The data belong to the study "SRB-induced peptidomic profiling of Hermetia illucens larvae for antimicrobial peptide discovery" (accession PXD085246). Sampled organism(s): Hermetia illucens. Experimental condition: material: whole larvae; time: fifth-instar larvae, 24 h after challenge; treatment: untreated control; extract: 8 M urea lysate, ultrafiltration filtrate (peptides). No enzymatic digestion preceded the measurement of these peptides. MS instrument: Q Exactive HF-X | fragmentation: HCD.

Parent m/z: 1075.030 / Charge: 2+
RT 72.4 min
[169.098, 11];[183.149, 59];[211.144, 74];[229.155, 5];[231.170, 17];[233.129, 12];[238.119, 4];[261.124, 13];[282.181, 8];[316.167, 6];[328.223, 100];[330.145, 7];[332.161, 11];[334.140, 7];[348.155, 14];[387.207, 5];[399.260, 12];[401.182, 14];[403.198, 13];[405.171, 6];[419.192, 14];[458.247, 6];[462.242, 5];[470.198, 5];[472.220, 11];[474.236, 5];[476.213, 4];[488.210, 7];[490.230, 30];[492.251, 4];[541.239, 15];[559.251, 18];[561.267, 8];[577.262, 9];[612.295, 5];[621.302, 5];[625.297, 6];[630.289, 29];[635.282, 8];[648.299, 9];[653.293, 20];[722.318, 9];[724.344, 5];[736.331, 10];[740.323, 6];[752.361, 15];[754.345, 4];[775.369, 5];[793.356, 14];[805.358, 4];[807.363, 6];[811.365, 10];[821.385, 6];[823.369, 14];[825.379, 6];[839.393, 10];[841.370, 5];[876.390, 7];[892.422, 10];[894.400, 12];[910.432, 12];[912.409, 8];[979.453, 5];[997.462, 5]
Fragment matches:
* 231.170 = y2
* 238.119 = b3-H2O
* 282.181 = int. APL
* 328.223 = y3
* 330.145 = int. PYS-H2O
* 332.161 = int. APY
* 348.155 = int. PYS
* 399.260 = y4
* 401.182 = b4-H2O
* 403.198 = int. PYAA
* 419.192 = b4
* 488.210 = b5-H2O
* 490.230 = int. PYSAA
* 559.251 = b6-H2O
* 577.262 = b6
* 630.289 = b7-H2O
* 648.299 = b7
* 653.293 = int. PYSAAY
* 793.356 = b8-H2O
* 811.365 = b8
* 892.422 = b9-H2O
* 910.432 = b9
* 979.453 = b10-H2O
* 997.462 = b10
Rank 1: SAPYSAAYVSPYAASYTAPLV (0.90)
Mods: none
Formula: C101H145N21O31
Intensity explained: 48%
Bonds covered: 9 of 20
Protein match: Uncharacterized protein (HERILL_LOCUS5702, A0A7R8UKU2)
Residues: 52-72
Species: Hermetia illucens
Precursor neutral mass: 2148.045 Da
Residues whose order the peaks leave open: S1-Y4, S5-A6, P11-T17, L20-V21